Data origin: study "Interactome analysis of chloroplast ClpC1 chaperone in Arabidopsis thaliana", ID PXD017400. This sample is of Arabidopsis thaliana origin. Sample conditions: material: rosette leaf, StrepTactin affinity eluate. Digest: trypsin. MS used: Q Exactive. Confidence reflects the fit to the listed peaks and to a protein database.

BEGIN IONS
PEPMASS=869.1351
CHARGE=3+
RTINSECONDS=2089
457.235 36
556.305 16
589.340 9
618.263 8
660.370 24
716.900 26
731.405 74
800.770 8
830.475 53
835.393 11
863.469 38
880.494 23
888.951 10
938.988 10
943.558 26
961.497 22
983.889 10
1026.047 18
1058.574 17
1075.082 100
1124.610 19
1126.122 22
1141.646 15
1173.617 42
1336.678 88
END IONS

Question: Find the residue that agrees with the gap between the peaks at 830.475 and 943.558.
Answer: Delta = 113.083; match: leucine or isoleucine (L/I) (residue mass 113.084).

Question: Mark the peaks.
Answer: 457.235 -> b4, 556.305 -> b5, 589.340 -> y5, 660.370 -> y6, 716.900 -> b13^2, 731.405 -> y7, 830.475 -> y8, 863.469 -> precursor-17^3, 943.558 -> y9, 961.497 -> y18^2, 1058.574 -> y10, 1075.082 -> y20^2, 1124.610 -> y21^2, 1173.617 -> y11, 1336.678 -> y12

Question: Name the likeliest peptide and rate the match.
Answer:
1. DNKVVKEVTGAKYDDLVAAIETAR, 99%